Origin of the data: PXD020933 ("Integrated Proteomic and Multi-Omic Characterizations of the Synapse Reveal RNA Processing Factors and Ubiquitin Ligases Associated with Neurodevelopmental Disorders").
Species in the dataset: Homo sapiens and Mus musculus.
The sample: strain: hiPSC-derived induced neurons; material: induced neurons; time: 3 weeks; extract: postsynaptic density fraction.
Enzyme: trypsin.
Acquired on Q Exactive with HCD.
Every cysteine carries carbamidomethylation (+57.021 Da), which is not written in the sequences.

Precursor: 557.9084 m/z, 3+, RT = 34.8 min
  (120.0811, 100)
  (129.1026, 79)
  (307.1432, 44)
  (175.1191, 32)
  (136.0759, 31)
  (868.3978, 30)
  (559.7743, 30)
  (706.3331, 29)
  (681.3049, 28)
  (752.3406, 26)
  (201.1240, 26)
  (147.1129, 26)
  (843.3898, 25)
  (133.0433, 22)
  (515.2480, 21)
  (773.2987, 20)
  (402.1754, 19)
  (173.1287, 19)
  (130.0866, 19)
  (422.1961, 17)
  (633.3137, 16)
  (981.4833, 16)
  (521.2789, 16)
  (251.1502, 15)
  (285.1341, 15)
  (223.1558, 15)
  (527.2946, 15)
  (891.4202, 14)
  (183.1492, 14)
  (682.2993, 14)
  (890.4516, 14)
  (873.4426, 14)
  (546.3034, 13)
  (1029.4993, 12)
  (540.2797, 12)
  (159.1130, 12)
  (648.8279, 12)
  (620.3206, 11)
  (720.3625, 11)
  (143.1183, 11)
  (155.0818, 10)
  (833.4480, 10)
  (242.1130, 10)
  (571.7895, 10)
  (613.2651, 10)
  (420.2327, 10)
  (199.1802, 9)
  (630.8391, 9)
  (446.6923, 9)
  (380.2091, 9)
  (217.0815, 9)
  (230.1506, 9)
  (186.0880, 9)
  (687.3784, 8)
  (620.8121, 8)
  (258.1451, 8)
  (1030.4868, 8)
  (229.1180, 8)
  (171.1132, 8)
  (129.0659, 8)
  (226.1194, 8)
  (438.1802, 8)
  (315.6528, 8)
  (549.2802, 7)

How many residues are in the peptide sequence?
The peptide is 13 residues long.

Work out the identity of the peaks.
120.0811 is imm. F | 129.1026 is y1-H2O | 130.0866 is y1-NH3 | 133.0433 is imm. C(cam) | 136.0759 is imm. Y | 147.1129 is y1 | 307.1432 is y2 | 402.1754 is b3 | 420.2327 is y3 | 521.2789 is y4 | 613.2651 is b5 | 681.3049 is y5 | 752.3406 is y6 | 773.2987 is b6

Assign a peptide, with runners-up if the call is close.
- TYHPNCFACTICK | 0.99

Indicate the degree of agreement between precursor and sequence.
Theoretical m/z = 557.9074, thus error = +1.8 ppm.

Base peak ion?
The peak at m/z 120.0811 is the ion imm. F, which here means the immonium ion of phenylalanine.

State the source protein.
Actin-binding LIM protein 1 (ABLIM1, O14639, Homo sapiens), residues 176 to 188; the same sequence is also encoded elsewhere (other genes: 2).